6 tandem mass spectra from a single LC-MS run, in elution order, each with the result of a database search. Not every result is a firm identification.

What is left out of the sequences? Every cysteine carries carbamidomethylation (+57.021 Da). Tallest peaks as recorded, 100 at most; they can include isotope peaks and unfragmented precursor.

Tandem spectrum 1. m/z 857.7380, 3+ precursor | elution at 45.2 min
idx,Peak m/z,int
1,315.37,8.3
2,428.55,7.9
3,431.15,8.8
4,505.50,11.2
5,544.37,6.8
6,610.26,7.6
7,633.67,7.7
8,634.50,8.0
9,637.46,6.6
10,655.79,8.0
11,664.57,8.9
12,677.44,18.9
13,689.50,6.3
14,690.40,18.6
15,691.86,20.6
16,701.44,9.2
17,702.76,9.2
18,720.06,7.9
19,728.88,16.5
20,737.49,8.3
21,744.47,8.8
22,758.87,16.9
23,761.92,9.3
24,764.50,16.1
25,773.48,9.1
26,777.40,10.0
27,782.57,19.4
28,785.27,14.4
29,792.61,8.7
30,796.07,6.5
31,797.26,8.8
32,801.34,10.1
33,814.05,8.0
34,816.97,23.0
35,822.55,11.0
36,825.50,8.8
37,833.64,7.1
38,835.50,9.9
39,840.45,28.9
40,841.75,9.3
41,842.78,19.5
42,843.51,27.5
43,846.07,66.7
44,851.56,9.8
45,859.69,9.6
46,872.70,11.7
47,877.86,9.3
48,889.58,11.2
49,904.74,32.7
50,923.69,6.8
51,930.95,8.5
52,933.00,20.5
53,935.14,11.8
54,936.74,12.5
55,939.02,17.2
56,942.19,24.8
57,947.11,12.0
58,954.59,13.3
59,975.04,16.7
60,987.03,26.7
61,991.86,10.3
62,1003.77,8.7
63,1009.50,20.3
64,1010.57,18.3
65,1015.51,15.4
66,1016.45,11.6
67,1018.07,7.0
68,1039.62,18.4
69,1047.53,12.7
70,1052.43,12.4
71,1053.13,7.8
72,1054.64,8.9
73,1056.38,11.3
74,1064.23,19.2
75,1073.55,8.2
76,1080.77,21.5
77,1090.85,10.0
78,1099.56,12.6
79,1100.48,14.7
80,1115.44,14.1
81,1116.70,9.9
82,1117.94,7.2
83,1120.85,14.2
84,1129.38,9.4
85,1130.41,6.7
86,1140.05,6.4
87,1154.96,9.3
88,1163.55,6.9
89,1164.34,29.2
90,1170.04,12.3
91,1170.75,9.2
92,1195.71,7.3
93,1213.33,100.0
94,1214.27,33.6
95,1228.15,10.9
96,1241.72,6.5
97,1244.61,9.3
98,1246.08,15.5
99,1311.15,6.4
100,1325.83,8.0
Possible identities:
1. TNVLDFQANIQCSASASSSESQVK | 0.99
Formula: C105H171N31O42S | Theoretical neutral mass: 2570.1919 Da | Bond coverage: 16 of 23
Identified fragments: {"677.44": "y(6)", "764.50": "y(7)", "851.56": "y(8)", "1009.50": "y(10)", "505.50": "y(10)²⁺", "1080.77": "y(11)", "664.57": "y(13)²⁺", "785.27": "y(15)²⁺", "1129.38": "y(21)²⁺", "315.37": "b(3)", "428.55": "b(4)", "690.40": "b(6)", "889.58": "b(8)", "1116.70": "b(10)", "1244.61": "b(11)", "825.50": "b(15)²⁺", "904.74": "b(17)²⁺", "991.86": "b(19)²⁺", "1163.55": "b(22)²⁺", "1213.33": "b(23)²⁺", "1099.56": "b(21)²⁺ or b(10)-NH3"}

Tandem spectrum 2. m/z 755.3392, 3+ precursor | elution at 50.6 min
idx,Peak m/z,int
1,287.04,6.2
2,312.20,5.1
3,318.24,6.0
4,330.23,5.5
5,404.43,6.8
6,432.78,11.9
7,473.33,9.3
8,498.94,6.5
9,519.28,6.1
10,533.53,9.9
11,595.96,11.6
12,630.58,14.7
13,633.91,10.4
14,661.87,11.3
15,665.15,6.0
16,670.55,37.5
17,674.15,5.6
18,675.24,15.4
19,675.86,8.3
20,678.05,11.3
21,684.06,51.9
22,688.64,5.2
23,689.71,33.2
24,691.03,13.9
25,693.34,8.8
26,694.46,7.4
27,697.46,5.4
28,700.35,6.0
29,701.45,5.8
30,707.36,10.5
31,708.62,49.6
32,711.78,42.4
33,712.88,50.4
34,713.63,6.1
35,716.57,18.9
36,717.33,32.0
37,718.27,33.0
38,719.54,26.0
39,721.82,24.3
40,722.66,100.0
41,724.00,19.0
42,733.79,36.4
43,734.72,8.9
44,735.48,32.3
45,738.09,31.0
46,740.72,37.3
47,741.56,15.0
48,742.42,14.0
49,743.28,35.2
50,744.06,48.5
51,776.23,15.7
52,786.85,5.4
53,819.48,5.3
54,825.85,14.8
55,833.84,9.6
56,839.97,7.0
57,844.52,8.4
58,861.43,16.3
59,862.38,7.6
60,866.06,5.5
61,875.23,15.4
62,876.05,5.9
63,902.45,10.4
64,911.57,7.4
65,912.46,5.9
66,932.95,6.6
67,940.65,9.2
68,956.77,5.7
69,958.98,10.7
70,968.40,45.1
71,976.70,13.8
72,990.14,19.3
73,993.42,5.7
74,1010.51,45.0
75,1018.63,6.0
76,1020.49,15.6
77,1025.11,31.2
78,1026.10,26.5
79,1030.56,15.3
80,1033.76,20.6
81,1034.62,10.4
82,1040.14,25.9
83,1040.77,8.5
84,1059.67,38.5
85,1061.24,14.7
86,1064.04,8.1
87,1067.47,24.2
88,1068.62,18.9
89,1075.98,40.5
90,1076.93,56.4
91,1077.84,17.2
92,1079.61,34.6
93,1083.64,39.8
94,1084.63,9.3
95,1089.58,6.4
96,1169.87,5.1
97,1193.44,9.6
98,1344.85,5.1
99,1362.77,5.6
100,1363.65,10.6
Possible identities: unidentified

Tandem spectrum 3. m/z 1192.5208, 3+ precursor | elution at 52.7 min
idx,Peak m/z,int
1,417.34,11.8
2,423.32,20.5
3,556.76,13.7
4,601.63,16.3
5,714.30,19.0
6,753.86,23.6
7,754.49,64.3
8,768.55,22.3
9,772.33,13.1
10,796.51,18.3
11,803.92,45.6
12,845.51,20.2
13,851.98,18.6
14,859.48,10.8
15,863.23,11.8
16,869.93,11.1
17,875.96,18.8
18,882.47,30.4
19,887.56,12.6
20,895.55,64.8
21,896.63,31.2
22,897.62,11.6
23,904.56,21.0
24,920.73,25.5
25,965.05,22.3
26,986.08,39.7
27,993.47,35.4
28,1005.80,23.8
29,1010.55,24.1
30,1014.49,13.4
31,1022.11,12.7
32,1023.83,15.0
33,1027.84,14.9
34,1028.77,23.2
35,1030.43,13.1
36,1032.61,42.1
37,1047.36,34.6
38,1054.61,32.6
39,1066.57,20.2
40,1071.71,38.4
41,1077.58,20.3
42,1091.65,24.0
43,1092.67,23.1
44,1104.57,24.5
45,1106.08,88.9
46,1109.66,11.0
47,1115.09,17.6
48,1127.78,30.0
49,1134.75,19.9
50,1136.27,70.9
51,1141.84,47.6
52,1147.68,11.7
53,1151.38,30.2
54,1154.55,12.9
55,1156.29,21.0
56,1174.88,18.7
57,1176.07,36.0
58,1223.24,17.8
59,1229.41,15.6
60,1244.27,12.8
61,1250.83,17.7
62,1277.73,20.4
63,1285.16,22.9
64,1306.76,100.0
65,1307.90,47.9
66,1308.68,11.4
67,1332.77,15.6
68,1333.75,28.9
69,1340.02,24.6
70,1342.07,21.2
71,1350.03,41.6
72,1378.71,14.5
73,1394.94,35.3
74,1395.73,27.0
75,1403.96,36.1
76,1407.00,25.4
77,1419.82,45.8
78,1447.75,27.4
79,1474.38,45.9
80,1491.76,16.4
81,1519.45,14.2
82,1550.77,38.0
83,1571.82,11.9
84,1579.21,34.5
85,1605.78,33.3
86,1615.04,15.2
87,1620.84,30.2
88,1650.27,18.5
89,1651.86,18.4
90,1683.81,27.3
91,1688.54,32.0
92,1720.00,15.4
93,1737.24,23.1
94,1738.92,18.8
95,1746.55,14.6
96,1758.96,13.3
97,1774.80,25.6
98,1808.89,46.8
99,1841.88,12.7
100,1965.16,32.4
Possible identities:
1. FM[Oxidation]DRDDVPVWAGEAYASTEIDSGNYSCTFQK | 0.90
Formula: C155H223N39O55S2 | Theoretical neutral mass: 3574.5293 Da | Bond coverage: 13 of 30
Identified fragments: {"1047.36": "y(8)", "1104.57": "y(9)", "1306.76": "y(11)", "1419.82": "y(12)", "904.56": "y(16)²⁺", "986.08": "y(17)²⁺", "796.51": "b(6)", "895.55": "b(7)", "1091.65": "b(9)", "1277.73": "b(10)", "1605.78": "b(14)", "920.73": "b(16)²⁺", "1014.49": "b(18)²⁺", "1403.96": "b(25)²⁺", "1005.80": "b(18)-H2O²⁺", "1394.94": "b(25)-H2O²⁺", "896.63": "b(7) isotope", "1307.90": "y(11) isotope"}

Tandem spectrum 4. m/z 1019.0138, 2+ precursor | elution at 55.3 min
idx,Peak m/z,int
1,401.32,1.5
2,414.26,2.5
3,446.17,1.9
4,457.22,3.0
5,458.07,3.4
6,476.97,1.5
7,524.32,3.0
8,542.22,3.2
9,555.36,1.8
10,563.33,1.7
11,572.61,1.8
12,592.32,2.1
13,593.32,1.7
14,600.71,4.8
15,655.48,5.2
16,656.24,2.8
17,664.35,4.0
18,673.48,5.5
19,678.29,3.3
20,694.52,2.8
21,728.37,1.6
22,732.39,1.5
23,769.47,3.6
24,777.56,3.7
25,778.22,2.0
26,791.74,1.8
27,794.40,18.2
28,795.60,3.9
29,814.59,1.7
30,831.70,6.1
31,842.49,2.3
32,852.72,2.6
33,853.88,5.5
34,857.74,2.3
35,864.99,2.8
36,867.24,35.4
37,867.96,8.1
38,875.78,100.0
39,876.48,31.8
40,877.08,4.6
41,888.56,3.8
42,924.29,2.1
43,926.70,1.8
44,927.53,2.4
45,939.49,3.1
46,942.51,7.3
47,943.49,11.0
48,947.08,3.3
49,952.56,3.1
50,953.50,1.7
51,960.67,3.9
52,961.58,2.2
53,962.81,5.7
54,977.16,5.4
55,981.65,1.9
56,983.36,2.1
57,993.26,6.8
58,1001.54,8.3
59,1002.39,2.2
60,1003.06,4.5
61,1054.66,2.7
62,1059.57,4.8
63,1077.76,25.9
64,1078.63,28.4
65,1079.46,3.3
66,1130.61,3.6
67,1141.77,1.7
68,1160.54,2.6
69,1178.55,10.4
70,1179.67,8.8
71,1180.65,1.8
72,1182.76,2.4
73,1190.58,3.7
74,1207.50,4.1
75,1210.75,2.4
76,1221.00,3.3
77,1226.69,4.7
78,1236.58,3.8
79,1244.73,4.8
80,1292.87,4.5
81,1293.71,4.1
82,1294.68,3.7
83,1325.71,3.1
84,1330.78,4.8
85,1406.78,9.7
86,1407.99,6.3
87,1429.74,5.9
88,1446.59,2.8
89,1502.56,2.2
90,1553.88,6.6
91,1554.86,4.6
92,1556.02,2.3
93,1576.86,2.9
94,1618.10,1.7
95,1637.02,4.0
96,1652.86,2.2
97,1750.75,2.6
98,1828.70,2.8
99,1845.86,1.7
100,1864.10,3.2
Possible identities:
1. TWPVFNNTPSVTTGNVFR | 0.99
Formula: C93H137N25O27 | Theoretical neutral mass: 2036.0116 Da | Bond coverage: 9 of 17
Identified fragments: {"592.32": "y(5)", "794.40": "y(7)", "1077.76": "y(10)", "1178.55": "y(11)", "1292.87": "y(12)", "1406.78": "y(13)", "1553.88": "y(14)", "1652.86": "y(15)", "875.78": "y(16)²⁺", "960.67": "b(8)", "876.48": "y(8)-NH3", "1059.57": "y(10)-H2O", "728.37": "b(6)-NH3", "842.49": "b(7)-NH3", "942.51": "b(8)-H2O", "943.49": "b(8)-NH3", "1226.69": "b(11)-NH3", "961.58": "b(8) isotope", "1179.67": "y(11) isotope", "1293.71": "y(12) isotope", "1554.86": "y(14) isotope"}

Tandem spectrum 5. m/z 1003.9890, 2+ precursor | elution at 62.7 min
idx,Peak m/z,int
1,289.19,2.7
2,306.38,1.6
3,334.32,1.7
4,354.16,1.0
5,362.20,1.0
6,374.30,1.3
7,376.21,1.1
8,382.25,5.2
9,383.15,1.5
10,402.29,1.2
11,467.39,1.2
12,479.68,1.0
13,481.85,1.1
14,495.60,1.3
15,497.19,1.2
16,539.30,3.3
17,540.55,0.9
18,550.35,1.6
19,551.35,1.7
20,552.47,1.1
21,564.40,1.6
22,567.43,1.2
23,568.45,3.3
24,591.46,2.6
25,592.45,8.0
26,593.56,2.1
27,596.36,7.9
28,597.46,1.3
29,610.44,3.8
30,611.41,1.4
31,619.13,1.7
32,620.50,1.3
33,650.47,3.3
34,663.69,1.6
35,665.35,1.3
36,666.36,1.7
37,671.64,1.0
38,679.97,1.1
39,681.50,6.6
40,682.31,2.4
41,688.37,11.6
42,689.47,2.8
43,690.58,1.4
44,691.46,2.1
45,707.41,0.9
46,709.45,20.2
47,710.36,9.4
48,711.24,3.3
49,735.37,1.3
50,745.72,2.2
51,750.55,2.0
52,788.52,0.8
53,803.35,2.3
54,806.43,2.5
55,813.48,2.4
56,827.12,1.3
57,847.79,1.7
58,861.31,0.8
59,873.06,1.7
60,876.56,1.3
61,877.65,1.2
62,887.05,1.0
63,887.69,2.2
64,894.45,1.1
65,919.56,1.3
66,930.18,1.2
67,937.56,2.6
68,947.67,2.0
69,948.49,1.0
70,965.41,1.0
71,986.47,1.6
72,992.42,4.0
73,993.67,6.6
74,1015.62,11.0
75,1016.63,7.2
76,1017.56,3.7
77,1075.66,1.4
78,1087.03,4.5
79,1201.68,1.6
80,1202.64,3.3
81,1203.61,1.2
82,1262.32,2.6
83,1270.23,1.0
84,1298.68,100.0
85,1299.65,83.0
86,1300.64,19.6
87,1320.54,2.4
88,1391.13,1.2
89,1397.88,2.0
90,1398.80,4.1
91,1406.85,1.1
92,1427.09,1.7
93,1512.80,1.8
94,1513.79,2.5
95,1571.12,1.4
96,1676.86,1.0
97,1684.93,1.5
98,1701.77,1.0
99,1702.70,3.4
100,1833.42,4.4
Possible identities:
1. AYFIDVPWPDDPTAIMR | 0.99
Formula: C94H135N21O26S | Theoretical neutral mass: 2005.9608 Da | Bond coverage: 8 of 16
Identified fragments: {"591.46": "y(5)", "688.37": "y(6)", "803.35": "y(7)", "1015.62": "y(9)", "1298.68": "y(11)", "1397.88": "y(12)", "813.48": "y(14)²⁺", "382.25": "b(3)", "610.44": "b(5)", "709.45": "b(6)", "806.43": "b(7)", "992.42": "b(8)", "289.19": "y(2)-NH3", "691.46": "b(6)-H2O", "1398.80": "b(12)-H2O", "681.50": "a(6)", "592.45": "b(5)-H2O or y(10)-H2O²⁺", "383.15": "b(3) isotope", "611.41": "b(5) isotope", "689.47": "y(6) isotope", "710.36": "b(6) isotope", "1016.63": "y(9) isotope", "1299.65": "y(11) isotope"}

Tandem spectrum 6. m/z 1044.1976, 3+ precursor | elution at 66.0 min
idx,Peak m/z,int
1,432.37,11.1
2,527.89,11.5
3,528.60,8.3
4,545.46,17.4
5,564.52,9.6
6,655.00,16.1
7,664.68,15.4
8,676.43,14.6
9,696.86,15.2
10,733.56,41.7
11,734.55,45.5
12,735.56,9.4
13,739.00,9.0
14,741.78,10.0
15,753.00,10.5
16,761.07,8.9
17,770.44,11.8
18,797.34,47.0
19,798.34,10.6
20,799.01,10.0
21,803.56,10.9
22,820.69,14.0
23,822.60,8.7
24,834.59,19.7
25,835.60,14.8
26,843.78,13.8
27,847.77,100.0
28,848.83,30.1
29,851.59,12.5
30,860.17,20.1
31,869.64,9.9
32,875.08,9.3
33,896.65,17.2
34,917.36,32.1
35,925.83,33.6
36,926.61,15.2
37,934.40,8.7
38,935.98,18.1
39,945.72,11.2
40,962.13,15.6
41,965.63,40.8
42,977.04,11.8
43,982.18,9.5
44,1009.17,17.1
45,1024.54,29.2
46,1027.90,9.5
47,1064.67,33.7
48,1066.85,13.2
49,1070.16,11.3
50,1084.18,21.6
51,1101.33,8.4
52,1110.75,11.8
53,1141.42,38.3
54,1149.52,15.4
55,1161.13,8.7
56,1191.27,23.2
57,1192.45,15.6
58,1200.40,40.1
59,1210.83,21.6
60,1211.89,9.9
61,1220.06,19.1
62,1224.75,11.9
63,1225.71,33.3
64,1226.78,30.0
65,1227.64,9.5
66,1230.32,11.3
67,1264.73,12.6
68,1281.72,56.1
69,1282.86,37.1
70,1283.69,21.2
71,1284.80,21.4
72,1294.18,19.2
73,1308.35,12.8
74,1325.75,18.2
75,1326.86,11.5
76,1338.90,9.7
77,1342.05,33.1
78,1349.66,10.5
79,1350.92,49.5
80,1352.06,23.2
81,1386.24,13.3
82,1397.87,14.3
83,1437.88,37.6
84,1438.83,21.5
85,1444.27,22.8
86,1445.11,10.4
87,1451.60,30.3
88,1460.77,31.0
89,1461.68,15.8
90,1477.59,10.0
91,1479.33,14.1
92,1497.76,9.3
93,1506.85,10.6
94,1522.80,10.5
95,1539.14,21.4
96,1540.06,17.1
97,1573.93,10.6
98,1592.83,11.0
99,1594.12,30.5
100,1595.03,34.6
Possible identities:
1. LVDPTSVTHLFNITPTIGCVMTGMIADAR | 0.90
Formula: C136H224N36O42S3 | Theoretical neutral mass: 3129.5661 Da | Bond coverage: 12 of 28
Identified fragments: {"432.37": "y(4)", "545.46": "y(5)", "676.43": "y(6)", "733.56": "y(7)", "834.59": "y(8)", "965.63": "y(9)", "1064.67": "y(10)", "1224.75": "y(11)", "1281.72": "y(12)", "1592.83": "y(15)", "797.34": "y(15)²⁺", "847.77": "y(16)²⁺", "1210.83": "b(11)", "1437.88": "b(13)", "925.83": "b(17)²⁺", "1211.89": "b(11) isotope", "1282.86": "y(12) isotope", "1438.83": "b(13) isotope"}

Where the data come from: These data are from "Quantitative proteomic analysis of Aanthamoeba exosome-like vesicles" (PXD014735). The sample is from Acanthamoeba castellanii. The study characterises extracellular vesicles released by the free-living amoeba Acanthamoeba castellanii and tests their effects on host cells. Vesicles purified from culture supernatant were profiled by label-free LC-MS/MS proteomics in a single run. Conditions of this sample: strain: ATCC 30010; material: extracellular vesicles from culture supernatant; medium: PYG medium (proteose peptone yeast extract glucose); extract: exosome-like vesicle protein, trypsin digest, desalted. Proteolysis: trypsin. Which instrument and fragmentation? LTQ Orbitrap and CID. Fragment tolerance: 0.5 m/z.